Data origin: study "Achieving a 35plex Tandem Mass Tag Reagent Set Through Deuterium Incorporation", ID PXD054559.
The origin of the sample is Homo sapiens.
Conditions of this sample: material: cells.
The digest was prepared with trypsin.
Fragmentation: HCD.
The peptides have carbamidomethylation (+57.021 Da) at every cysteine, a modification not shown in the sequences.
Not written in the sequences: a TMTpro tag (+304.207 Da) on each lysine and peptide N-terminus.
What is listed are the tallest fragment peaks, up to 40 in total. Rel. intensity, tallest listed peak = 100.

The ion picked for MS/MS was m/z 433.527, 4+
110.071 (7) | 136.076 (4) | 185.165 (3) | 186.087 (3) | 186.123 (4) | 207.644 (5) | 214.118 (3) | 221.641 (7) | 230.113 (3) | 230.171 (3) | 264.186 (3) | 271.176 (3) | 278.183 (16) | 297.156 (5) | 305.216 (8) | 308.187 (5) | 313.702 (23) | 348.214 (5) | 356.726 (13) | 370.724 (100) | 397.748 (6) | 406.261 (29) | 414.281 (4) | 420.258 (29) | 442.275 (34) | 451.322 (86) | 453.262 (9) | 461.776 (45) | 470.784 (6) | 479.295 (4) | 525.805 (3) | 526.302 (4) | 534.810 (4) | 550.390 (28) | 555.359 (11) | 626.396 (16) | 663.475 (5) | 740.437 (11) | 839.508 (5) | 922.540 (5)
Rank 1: HLANVTQLVK
Estimated confidence: 0.99
Other candidates: nothing close
Mods: only the fixed ones
Elemental formula: C66[13C]14H137N17[15N]4O20
Monoisotopic mass: 1730.0700 Da
Bonds covered: 9 of 9
Protein match: Zinc finger protein RFP (TRIM27, P14373)
Residues: 70-79
Order taken from the database: none
Ions assigned: y1 = 451.322, y2 = 550.390, y3 = 663.475, b1 = 442.275, b1++ = 221.641, b2 = 555.359, b2++ = 278.183, b3 = 626.396, b3++ = 313.702, b4 = 740.437, b4++ = 370.724, b5 = 839.508, b5++ = 420.258, b6++ = 470.784, b7++ = 534.810, b6-H2O = 922.540, b6-H2O++ = 461.776, b7-H2O++ = 525.805, b7-NH3++ = 526.302, a1 = 414.281, internal AN = 186.087, internal NV-CO = 186.123, internal NV = 214.118, internal TQ = 230.113, Imm-H = 110.071, cleaved tag = 305.216